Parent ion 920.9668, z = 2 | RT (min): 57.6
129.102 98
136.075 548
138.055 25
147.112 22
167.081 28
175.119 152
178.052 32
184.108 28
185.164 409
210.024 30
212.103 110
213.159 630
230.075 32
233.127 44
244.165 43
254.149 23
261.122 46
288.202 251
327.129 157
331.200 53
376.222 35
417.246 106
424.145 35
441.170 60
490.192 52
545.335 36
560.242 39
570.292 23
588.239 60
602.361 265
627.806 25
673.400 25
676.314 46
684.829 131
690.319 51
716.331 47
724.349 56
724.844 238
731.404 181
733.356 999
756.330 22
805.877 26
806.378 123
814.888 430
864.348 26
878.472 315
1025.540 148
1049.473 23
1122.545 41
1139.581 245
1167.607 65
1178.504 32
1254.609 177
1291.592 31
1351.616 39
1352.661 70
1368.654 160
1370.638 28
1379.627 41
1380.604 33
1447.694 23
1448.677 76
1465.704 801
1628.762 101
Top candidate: VLYPNDNFFEGKELR
Probability: 99%
Modifications: none
Elemental formula: C85H125N21O25
Explained peaks: y1 = 175.119; y2 = 288.202; y3 = 417.246; y4 = 545.335; y5 = 602.361; y6 = 731.404; y7 = 878.472; y8 = 1025.540; y9 = 1139.581; y9++ = 570.292; y10 = 1254.609; y10++ = 627.806; y11 = 1368.654; y11++ = 684.829; y12 = 1465.704; y12++ = 733.356; y13 = 1628.762; y13++ = 814.888; b2 = 213.159; b3 = 376.222; y11-NH3 = 1351.616; y11-NH3++ = 676.314; y12-H2O = 1447.694; y12-NH3 = 1448.677; y12-H2O++ = 724.349; y12-NH3++ = 724.844; y13-H2O++ = 805.877; y13-NH3++ = 806.378; a2 = 185.164; internal PN-CO = 184.108; internal PN = 212.103; internal ND = 230.075; internal YP-CO = 233.127; internal YP = 261.122; internal PND = 327.129; internal PNDN = 441.170; internal YPND = 490.192; internal PNDNF = 588.239; Imm-Y = 136.075

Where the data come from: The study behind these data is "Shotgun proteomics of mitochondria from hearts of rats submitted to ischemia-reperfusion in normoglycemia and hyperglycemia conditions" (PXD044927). The sample originates from Rattus norvegicus. Digest: trypsin. Instrument used: Q Exactive HF.